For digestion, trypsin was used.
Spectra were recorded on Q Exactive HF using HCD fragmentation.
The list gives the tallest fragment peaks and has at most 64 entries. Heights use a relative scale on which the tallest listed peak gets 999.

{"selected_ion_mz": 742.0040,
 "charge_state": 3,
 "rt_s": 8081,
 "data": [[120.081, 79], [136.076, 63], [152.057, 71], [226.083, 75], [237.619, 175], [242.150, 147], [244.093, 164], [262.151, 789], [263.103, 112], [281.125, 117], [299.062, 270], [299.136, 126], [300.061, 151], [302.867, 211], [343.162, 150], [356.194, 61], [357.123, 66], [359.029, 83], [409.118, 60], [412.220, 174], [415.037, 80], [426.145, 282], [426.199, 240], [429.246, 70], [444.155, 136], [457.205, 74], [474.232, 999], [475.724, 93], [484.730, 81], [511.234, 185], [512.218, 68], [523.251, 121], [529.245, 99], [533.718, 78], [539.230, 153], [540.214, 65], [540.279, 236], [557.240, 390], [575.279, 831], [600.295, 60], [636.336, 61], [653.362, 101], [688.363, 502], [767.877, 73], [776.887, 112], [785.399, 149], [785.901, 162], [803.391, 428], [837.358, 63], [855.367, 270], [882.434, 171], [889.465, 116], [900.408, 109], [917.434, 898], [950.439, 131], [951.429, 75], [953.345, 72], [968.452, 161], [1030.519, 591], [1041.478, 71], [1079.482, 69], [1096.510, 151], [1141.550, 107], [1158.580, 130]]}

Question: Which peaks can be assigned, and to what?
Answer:
262.151	y2
474.232	y4
237.619	y4 2+
575.279	y5
688.363	y6
803.391	y7
917.434	y8
1030.519	y9
1158.580	y10
636.336	y11 2+
785.399	y14 2+
244.093	b2
953.345	b8
457.205	y4-NH3
900.408	y8-NH3
1141.550	y10-NH3
776.887	y14-NH3 2+
226.083	b2-H2O
357.123	b3-H2O
444.155	b4-H3PO4
557.240	b5-H3PO4
855.367	b8-H3PO4
968.452	b9-H3PO4
1096.510	b10-H3PO4
242.150	int. LQ
281.125	int. PSN-H2O
299.136	int. PSN
343.162	int. LND
356.194	int. NLQ
412.220	int. LPSN
540.279	int. PSNLQ
653.362	int. PSNLQL
785.901	y14 2+ isotope

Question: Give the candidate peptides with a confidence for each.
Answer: ENMS[Phospho]LPSNLQLNDLTPDSR (near certain)